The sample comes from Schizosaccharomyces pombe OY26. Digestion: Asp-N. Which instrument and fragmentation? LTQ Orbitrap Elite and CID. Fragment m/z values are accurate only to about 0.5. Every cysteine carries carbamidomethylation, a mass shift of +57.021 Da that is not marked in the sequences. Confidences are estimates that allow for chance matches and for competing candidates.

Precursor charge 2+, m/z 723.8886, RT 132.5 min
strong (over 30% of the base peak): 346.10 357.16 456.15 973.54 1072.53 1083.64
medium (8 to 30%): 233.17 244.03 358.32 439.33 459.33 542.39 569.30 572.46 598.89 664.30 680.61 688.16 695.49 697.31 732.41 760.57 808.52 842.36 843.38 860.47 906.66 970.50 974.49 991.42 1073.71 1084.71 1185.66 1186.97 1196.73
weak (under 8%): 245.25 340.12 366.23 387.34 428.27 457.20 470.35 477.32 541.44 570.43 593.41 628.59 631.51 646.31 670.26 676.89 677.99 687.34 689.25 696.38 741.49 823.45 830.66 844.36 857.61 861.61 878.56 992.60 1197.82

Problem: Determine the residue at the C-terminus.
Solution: Residue: threonine (T).

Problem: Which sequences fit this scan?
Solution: DQLVLQCLLLMT
How sure: almost certain

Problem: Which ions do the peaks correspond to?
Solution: y4 477.32, y7 878.56, y8 991.42, b2 244.03, b3 357.16, b4 456.15, b5 569.30, b6 697.31, b8 970.50, b9 1083.64, b10 1196.73, y2-H2O 233.17, y3-H2O 346.10, y4-H2O 459.33, y5-H2O 572.46, y6-H2O 732.41, y7-H2O 860.47, y10-H2O 1185.66, b3-NH3 340.12, b4-NH3 439.33, a4 428.27, a5 541.44, b3 13C 358.32, b4 13C 457.20, b5 13C 570.43, y7-H2O 13C 861.61, y8 13C 992.60, b9 13C 1084.71, b10 13C 1197.82

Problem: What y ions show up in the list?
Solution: y4, y7 and y8.

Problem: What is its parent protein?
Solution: Importin subunit beta-3 (sal3, O74476), residues 307 to 318.

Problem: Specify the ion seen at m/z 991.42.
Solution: The annotation at m/z 991.42 is y8, which stands for the last 8 residues (LQCLLLMT), charge 1+.

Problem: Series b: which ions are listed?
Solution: b2, b3, b4, b5, b6, b8, b9 and b10.